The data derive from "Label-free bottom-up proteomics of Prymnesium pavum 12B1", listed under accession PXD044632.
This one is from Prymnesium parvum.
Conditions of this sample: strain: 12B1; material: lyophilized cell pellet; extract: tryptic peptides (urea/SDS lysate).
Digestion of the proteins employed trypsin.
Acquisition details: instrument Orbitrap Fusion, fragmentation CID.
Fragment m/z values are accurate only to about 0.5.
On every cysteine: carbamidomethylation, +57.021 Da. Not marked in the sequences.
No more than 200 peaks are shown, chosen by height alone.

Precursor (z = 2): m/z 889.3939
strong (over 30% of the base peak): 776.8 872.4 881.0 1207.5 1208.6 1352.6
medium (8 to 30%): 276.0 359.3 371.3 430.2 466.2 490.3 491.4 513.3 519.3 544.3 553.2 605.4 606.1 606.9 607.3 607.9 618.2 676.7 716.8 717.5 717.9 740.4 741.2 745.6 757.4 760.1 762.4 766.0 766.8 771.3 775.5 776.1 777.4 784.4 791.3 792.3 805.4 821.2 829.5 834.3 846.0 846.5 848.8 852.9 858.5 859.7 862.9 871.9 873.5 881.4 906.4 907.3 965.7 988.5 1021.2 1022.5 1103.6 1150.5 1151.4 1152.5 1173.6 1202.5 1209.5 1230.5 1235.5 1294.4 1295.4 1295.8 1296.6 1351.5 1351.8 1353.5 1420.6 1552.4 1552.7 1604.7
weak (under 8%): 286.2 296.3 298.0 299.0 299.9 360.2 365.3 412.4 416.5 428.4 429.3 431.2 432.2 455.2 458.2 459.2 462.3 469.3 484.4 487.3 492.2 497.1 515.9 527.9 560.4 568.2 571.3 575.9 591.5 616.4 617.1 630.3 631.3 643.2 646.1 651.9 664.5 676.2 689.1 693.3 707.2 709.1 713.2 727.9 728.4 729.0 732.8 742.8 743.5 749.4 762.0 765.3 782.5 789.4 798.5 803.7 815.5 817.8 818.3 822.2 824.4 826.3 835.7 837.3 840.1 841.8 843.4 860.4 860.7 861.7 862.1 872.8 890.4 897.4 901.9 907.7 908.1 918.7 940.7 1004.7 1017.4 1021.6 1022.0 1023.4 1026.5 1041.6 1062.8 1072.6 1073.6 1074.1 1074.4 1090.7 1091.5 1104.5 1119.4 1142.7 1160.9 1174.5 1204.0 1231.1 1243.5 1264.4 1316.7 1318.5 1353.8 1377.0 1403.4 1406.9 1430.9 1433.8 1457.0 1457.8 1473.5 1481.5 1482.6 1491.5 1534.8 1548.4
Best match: LIAEGSGEDDDADMALR
Reliability: confident
PTMs: none | Monoisotopic mass: 1776.7836 Da | Error: -5.8 ppm | Explained intensity: 19% | Backbone bonds with an ion: 11 of 16 | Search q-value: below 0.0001 | From protein: AP-4 complex subunit epsilon-1 C-terminal domain-containing protein (AB1Y20_015013, A0AB34JX75) | Position in protein: 446-462 | Stretches of unproven order: A3-E4, D11-A12, A15-R17
Peak annotations: 776.8 (y15^2), 872.4 (b9), 1207.5 (y11), 466.2 (b5-H2O), 1150.5 (y10), 490.3 (y4), 757.4 (b8), 553.2 (b6-H2O), 1173.6 (b12), 1294.4 (y12), 359.3 (y3), 791.3 (y7), 906.4 (y8), 605.4 (y5), 1351.5 (y13), 1151.4 (y10 isotope), 484.4 (b5), 1174.5 (b12 isotope), 571.3 (b6)